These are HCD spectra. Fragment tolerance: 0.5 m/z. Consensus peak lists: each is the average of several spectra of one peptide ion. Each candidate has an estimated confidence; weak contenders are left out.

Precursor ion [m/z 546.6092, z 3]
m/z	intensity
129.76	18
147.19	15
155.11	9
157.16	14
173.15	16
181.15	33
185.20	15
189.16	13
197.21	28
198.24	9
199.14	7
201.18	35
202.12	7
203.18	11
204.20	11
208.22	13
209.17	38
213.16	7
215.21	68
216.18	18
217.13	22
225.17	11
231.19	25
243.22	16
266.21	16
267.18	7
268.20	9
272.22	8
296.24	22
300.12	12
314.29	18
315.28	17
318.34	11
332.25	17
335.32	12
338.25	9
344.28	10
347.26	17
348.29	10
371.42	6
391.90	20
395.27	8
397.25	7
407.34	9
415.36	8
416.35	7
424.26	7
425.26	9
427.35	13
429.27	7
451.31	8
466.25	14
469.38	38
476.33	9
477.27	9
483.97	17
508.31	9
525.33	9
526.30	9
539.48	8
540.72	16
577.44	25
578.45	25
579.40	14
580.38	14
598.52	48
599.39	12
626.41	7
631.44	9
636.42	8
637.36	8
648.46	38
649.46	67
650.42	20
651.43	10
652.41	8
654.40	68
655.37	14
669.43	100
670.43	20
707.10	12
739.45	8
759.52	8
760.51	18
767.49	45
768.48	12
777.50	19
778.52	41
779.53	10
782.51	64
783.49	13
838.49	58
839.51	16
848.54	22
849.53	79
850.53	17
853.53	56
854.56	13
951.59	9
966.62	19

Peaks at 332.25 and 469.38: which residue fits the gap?
With a residue mass of 137.06, histidine (H) matches the gap of 137.13.

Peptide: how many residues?
Residues: 15.

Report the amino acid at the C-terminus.
Residue: lysine (K).

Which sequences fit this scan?
QPSETELALAEHQGK
Assignment confidence: 0.99

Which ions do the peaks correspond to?
147.19 (y1), 204.20 (y2), 332.25 (y3), 469.38 (y4), 598.52 (y5), 669.43 (y6), 782.51 (y7), 391.90 (y7²⁺), 853.53 (y8), 427.35 (y8²⁺), 966.62 (y9), 483.97 (y9²⁺), 707.10 (y13²⁺), 314.29 (y3-H2O), 451.31 (y4-H2O), 208.22 (b2-H2O), 209.17 (b2-NH3), 296.24 (b3-NH3), 424.26 (b4-H2O), 425.26 (b4-NH3), 525.33 (b5-H2O), 767.49 (b7-H2O), 838.49 (b8-H2O), 951.59 (b9-H2O), 599.39 (y5 isotope), 670.43 (y6 isotope), 768.48 (b7-H2O isotope), 783.49 (y7 isotope), 839.51 (b8-H2O isotope), 854.56 (y8 isotope)

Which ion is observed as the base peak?
The m/z 669.43 peak is y6, meaning the last 6 residues (AEHQGK), charge 1+.

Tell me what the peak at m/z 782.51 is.
m/z 782.51 represents y7, namely the last 7 residues (LAEHQGK), charge 1+.